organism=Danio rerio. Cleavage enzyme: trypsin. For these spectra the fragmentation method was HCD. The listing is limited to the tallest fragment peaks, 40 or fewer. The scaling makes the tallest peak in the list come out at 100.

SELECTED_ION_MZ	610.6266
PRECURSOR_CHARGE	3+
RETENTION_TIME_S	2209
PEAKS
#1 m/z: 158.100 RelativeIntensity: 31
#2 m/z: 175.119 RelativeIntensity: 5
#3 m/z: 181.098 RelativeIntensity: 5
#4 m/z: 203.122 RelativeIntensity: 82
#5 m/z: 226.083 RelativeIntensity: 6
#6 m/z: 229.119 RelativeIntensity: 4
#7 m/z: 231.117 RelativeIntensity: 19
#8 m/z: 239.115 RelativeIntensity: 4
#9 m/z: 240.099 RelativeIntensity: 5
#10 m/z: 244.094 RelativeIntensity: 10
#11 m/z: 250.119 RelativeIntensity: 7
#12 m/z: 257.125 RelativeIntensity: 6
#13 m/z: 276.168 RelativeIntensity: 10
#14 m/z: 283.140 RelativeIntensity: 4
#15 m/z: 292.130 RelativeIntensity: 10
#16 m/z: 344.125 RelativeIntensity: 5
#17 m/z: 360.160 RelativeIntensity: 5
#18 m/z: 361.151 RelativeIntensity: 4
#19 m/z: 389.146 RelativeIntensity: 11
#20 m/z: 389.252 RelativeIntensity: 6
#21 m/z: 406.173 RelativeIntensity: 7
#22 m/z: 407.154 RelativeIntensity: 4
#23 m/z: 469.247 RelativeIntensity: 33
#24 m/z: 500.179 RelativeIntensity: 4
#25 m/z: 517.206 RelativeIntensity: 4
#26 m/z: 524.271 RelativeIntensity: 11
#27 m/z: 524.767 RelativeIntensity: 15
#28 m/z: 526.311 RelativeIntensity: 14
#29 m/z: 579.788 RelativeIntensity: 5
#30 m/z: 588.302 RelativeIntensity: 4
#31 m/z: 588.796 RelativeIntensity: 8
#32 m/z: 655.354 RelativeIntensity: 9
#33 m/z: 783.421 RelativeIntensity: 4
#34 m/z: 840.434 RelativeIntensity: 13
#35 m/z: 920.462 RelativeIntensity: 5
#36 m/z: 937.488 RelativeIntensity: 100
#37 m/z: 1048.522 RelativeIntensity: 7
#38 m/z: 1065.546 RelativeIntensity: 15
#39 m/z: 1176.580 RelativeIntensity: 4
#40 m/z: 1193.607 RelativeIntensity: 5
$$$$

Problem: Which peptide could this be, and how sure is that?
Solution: MVENYQQPGQEHITR, probability 0.99

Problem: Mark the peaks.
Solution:
y1 175.12
a2 203.12
internal EN-18 226.08
internal VE 229.12
b2 231.12
internal EN 244.09
internal QQ 257.13
y2 276.17
internal QPG 283.14
internal YQ 292.13
b3 360.16
internal ENY-18 389.15
y3 389.25
internal NYQ 406.17
internal ENY 407.15
y8(2+) 469.25
y9-18(2+) 524.27
y9-17(2+) 524.77
y4 526.31
y10-18(2+) 588.30
y10-17(2+) 588.80
y5 655.35
y7 840.43
y8-17 920.46
y8 937.49
y9-17 1048.52
y9 1065.55
y10-17 1176.58
y10 1193.61

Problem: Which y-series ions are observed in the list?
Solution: y1, y2, y3, y4, y5, y7, y8, y9 and y10.

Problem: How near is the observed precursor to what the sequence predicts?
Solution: The error is +2.9 ppm relative to the theoretical m/z of 610.6248.

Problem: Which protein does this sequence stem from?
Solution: Tetraspanin (cd151, A0A8M2BLG9), residues 137 to 151.